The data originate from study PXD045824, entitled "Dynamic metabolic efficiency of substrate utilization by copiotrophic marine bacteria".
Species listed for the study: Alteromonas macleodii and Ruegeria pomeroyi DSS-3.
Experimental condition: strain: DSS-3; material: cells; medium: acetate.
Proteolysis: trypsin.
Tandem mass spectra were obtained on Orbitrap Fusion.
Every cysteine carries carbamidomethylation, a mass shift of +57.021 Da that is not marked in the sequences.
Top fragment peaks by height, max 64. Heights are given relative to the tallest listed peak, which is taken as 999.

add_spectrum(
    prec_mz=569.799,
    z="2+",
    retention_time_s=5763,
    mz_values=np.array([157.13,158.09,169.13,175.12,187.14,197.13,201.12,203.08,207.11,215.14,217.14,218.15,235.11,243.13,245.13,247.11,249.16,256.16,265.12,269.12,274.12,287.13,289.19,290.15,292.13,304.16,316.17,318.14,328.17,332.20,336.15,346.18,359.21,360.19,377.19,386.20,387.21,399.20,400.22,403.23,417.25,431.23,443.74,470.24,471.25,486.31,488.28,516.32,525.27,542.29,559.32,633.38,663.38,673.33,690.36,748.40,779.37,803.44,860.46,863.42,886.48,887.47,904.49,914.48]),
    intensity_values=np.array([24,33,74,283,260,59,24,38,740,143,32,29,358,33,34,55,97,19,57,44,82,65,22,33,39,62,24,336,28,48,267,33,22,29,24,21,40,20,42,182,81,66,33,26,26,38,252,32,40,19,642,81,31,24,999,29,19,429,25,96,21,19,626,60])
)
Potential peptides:
  AYTLMAAIER (99%)
Modifications: none | Elemental formula: C50H83N13O15S | Calculated monoisotopic mass: 1137.5852 Da | Order not fixed by the main ion series: A1-Y2, A7-I8
Interpreted peaks: 158.09 [y1-NH3], 175.12 [y1], 187.14 [TL-CO internal], 197.13 [TL-H2O internal], 203.08 [MA internal], 207.11 [a2], 215.14 [TL internal], 217.14 [LM-CO internal], 235.11 [b2], 243.13 [IE internal], 245.13 [LM internal], 247.11 [YT-H2O internal], 256.16 [AAI internal], 265.12 [YT internal], 274.12 [MAA internal], 287.13 [y2-NH3], 304.16 [y2], 316.17 [LMA internal], 318.14 [b3-H2O], 328.17 [TLM-H2O internal], 336.15 [b3], 346.18 [TLM internal], 387.21 [LMAA internal], 400.22 [y3-NH3], 431.23 [b4-H2O], 443.74 [y8-H2O 2+], 471.25 [y4-NH3], 488.28 [y4], 525.27 [y9-H2O 2+], 542.29 [y5-NH3], 559.32 [y5], 673.33 [y6-NH3], 690.36 [y6], 803.44 [y7], 886.48 [y8-H2O], 887.47 [y8-NH3], 904.49 [y8]